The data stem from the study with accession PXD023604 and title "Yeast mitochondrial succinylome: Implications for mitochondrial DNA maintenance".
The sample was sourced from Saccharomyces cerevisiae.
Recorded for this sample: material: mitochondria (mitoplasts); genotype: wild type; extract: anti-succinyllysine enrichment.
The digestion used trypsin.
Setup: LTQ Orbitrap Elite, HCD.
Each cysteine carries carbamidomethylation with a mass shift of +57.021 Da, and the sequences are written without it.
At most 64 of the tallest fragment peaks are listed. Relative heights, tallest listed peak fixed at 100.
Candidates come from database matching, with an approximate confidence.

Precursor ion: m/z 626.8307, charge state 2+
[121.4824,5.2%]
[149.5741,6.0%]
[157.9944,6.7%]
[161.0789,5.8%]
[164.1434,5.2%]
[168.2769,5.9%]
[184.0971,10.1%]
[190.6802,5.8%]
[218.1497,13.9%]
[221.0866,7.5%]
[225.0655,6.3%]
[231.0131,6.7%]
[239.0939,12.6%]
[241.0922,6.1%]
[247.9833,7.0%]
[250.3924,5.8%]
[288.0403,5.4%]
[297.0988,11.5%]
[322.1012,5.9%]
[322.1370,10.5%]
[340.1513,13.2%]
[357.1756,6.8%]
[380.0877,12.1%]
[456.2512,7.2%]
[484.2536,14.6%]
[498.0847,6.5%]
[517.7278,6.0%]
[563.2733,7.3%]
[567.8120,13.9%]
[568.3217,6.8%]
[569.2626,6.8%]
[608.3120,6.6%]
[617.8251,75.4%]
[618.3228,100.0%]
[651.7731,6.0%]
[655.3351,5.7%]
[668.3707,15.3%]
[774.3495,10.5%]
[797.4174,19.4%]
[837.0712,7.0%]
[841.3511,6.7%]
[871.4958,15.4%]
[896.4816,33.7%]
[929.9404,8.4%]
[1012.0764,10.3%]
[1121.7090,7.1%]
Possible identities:
#1 QK[Succinyl]VELAHEAK, firm, 99%
Precursor mass error: +0.7 ppm; Matched intensity: 52%; Protein match: ATP synthase subunit 4, mitochondrial (ATP4, P05626); Location: 177-186; Neutral mass: 1251.647 Da; Order not shown by the fragments: Q1-K2, L5-A6, H7-E8, A9-K10
Fragment annotation:
- 218.1497: y2
- 340.1513: b2-NH3
- 357.1756: b2
- 456.2512: b3
- 484.2536: y4
- 617.8251: precursor-H2O++
- 618.3228: precursor-NH3++
- 668.3707: y6
- 797.4174: y7
- 896.4816: y8